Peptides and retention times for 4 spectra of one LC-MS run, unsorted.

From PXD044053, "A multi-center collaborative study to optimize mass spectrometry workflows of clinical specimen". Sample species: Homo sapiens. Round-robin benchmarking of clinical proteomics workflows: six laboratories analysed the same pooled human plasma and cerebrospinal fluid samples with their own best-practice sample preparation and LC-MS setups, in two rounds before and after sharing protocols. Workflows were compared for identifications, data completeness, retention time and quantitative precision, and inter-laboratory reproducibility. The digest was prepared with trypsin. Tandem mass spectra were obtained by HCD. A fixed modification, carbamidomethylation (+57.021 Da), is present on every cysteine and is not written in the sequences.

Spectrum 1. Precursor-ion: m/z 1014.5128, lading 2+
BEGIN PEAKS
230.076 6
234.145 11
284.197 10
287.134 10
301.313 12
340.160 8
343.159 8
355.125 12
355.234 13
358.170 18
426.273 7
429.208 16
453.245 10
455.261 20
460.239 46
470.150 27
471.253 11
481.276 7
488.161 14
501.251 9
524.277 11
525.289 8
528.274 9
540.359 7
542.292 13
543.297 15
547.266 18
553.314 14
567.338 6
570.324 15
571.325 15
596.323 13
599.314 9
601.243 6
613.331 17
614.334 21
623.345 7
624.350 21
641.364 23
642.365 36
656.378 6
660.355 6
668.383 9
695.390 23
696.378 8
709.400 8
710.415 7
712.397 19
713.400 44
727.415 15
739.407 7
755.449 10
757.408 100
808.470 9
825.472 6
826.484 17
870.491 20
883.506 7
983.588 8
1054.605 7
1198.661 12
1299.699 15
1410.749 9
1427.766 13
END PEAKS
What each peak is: 234.15: y2 +SK, 460.24: y4 +PE, 547.27: y5 +S, 660.36: y6 +L, 757.41: y7 +P, 870.49: y8 +L, 983.59: y9 +L, 1054.61: y10 +A, 571.33: y11++ +S, 1198.66: y12 +G, 1299.70: y13 +T, 1427.77: y14 +Q, 488.16: b4, 601.24: b5 +I, 739.41: y7-H2O, 641.36: y13-H2O++, 1410.75: y14-NH3, 355.13: b3-H2O, 470.15: b4-H2O, 287.13: int(QTG), 343.16: int(NDI)
Call: EENDIQTGSALLPLSPESK, probability 99%
Retention time: 72.8 min

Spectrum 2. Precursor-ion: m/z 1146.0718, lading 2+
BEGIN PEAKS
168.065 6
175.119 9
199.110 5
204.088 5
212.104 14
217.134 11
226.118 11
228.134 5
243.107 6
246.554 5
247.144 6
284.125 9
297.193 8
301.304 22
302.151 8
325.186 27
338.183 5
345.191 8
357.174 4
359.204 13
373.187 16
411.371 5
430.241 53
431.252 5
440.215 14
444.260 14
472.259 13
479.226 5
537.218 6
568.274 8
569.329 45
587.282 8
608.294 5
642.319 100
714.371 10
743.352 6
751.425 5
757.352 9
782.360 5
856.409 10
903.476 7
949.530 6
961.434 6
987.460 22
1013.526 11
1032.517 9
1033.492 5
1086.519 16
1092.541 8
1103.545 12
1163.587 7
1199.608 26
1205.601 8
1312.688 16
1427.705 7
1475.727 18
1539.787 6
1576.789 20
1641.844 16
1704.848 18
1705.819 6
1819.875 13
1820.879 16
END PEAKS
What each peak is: 175.12: y1 +R, 359.20: y3 +PS, 430.24: y4 +A, 642.32: y6 +PD, 757.35: y7 +D, 856.41: y8 +V, 987.46: y9 +M, 1086.52: y10 +V, 1199.61: y11 +L, 1312.69: y12 +I, 1475.73: y13 +Y, 1576.79: y14 +T, 1704.85: y16 +GA, 1819.88: y17 +D, 302.15: b3 +FPG, 373.19: b4 +A, 472.26: b5 +V, 587.28: b6 +D, 1092.54: b11, 1205.60: b12 +L, 961.43: b10-H2O, 217.13: a2, 345.19: a4, 444.26: a5, 226.12: int(PGA), 228.13: int(GAV), 284.13: int(PDA), 325.19: int(PGAV), 440.22: int(PGAVD), 1820.88: y17 iso1
Call: FPGAVDGATYILVMVDPDAPSR, probability 99%
Retention time: 101.2 min

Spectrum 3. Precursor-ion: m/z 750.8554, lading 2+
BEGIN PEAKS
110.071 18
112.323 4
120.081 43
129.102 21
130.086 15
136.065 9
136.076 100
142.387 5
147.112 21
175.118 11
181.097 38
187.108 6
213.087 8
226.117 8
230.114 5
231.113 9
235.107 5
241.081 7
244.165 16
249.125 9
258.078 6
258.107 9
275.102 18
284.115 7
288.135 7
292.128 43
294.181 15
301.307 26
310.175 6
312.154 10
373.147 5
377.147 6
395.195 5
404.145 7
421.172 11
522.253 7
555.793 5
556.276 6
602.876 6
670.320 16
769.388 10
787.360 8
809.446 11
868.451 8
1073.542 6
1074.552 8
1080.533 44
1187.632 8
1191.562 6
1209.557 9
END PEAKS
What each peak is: 147.11: y1 +K, 294.18: y2 +F, 556.28: y4 +FD, 670.32: y5 +N, 769.39: y6 +V, 868.45: y7 +V, 1080.53: y9 +PD, 292.13: b2 +YQ, 421.17: b3 +E, 129.10: y1-H2O, 130.09: y1-NH3, 1191.56: y10-H2O, 275.10: b2-NH3, 404.15: b3-NH3, 213.09: int(PD), 230.11: int(QE-CO), 258.11: int(QE), 312.15: int(PDV), 377.15: int(NFD), 120.08: imm. F, 136.08: imm. Y
Call: YQEPDVVNFDFK, probability 99%
Retention time: 75.9 min

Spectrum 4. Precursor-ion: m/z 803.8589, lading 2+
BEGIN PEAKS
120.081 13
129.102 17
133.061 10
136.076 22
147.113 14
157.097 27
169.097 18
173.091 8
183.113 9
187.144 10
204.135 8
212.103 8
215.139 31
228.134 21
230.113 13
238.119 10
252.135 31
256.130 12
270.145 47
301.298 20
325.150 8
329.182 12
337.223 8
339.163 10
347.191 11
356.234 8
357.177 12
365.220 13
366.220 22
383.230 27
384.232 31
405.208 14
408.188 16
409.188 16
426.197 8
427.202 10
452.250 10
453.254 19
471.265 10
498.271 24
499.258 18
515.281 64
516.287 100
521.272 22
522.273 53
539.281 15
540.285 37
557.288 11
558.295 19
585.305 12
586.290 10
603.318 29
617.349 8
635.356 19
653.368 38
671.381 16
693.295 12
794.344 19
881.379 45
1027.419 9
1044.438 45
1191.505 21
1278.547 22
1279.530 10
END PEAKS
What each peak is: 147.11: y1 +K, 204.14: y2 +G, 405.21: y4 +SN, 693.30: y6 +CQ, 794.34: y7 +T, 881.38: y8 +S, 1044.44: y9 +Y, 1191.51: y10 +F, 1278.55: y11 +S, 157.10: b2 +VG, 228.13: b3 +A, 329.18: b4 +T, 1027.42: y9-NH3, 129.10: a2, 212.10: int(GAT-H2O), 230.11: int(GAT), 120.08: imm. F, 136.08: imm. Y
Call: VGATSFYSTCQSNGK, probability 99%
Retention time: 38.9 min